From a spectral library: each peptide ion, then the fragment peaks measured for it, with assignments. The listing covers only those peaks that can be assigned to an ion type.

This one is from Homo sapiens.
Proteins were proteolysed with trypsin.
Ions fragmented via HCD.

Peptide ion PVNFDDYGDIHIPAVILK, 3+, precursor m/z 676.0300
110.0713   26 immonium H
120.0810   7 immonium F
129.1023   20 y1-18
130.0860   8 y1-17
147.1127   20 y1
169.1334   84 a2
197.1286   27 b2
223.1534   7 int. IH-28
251.1503   11 int. IH
260.1966   11 y2
268.1641   8 int. PAV
311.1716   24 b3
373.2808   6 y3
381.2483   10 int. IPAV
445.7961   12 y8^2
494.3346   12 int. PAVIL
637.2812   11 b11^2
640.4371   100 y6
693.8198   7 b12^2
694.3221   8 b12^2 M+1
753.5149   17 y7
858.4581   17 y15^2
890.5883   12 y8
915.4689   37 y16^2
1023.4015   10 b9
Assignment confidence: almost certain, 99%

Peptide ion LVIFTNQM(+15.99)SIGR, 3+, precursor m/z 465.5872
120.0814   36 immonium F
158.0930   7 y1-17
173.1287   7 int. SI-28
175.1193   13 y1
185.1654   100 a2
201.1235   5 int. SI
213.1602   46 b2
215.1147   10 y2-17
221.1288   6 int. FT-28
232.1410   35 y2
233.1653   28 int. IF-28
249.1242   5 int. FT
261.1597   11 int. IF
326.2454   8 b3
345.1695   6 y6-18^2
345.2260   12 y3
414.2471   5 y4-18
432.2582   62 y4
515.2955   31 y5-64
561.2847   5 y5-18
579.2917   17 y5
643.3559   9 y6-64
690.3307   7 y6-17
757.4008   8 y7-64
858.4435   14 y8-64
922.4405   9 y8
Assignment confidence: almost certain, 99%

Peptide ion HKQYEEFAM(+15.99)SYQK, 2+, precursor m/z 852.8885
110.0717   100 immonium H
120.0811   7 immonium F
129.1023   67 y1-18
130.0864   6 y1-17
136.0758   16 immonium Y
147.1127   10 y1
248.1504   32 b2-18
257.1605   15 y2-18
258.1447   21 y2-17
266.1608   48 b2
275.1709   11 y2
292.1284   6 int. QY
376.2086   25 b3-18
394.2191   10 b3
438.2349   10 y3
525.2662   19 y4
608.3041   11 y5-64
672.3018   6 y5
679.3445   7 y6-64
743.3413   8 y6
752.3582   8 y12-64^2
784.3577   6 y12^2
815.3698   7 b6
820.8876   24 parent-64^2
826.4086   6 y7-64
890.4056   5 y7
955.4547   6 y8-64
962.4404   6 b7
1033.4749   8 b8
1084.4969   7 y9-64
1247.5583   17 y10-64
1311.5521   9 y10
1375.6157   16 y11-64
1422.5874   8 y11-17
1439.6156   10 y11
Assignment confidence: almost certain, 99%

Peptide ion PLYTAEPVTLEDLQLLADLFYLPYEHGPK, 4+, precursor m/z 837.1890
229.1189   14 int. DL
242.1503   17 int. LQ
243.1339   8 int. LE
245.0754   7 int. ED
280.1664   20 int. PVT-18
298.1775   10 int. PVT
300.1563   21 int. LAD
301.1875   10 y3
357.1773   11 int. DLQ
358.1625   16 int. LED
374.2091   12 b3
413.2399   9 int. LLAD
438.2462   16 y4
459.2117   11 int. TLED
470.2622   8 int. DLQL
528.2831   8 b5-18
546.2972   12 b5
655.3302   19 int. PVTLED
657.3222   12 b6-18
675.3365   74 b6
772.3824   8 b7
827.4048   100 y7
871.4573   18 b8
940.4896   37 y8
954.5054   16 b9-18
972.5049   16 b9
1103.5551   41 y9
1250.6199   28 y10
1329.6510   13 b12
1363.7009   10 y11
1549.7651   17 y13
Assignment confidence: almost certain, 99%

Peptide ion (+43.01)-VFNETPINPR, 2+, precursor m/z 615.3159
86.0969   22 immonium L/I
115.0867   55 a1
120.0808   100 immonium F
143.0811   34 b1
175.1189   11 y1
216.0976   2 int. NE-28
226.0811   7 int. NE-18
244.0918   14 int. NE
255.1434   9 y2-17
262.1176   23 int. FN
272.1707   30 y2
290.1481   11 b2
298.6779   6 y5^2
325.1857   10 int. PIN
327.1282   3 int. NET-18
345.1392   3 int. NET
369.1853   8 y3-17
386.2106   11 y3
391.1570   10 int. FNE
579.3238   6 y5-17
596.3498   81 y5
697.3956   42 y6
808.4228   7 y7-18
826.4334   18 y7
923.4451   7 y8-17
940.4802   18 y8
1070.5150   8 y9-17
1087.5480   11 y9
Assignment confidence: almost certain, 99%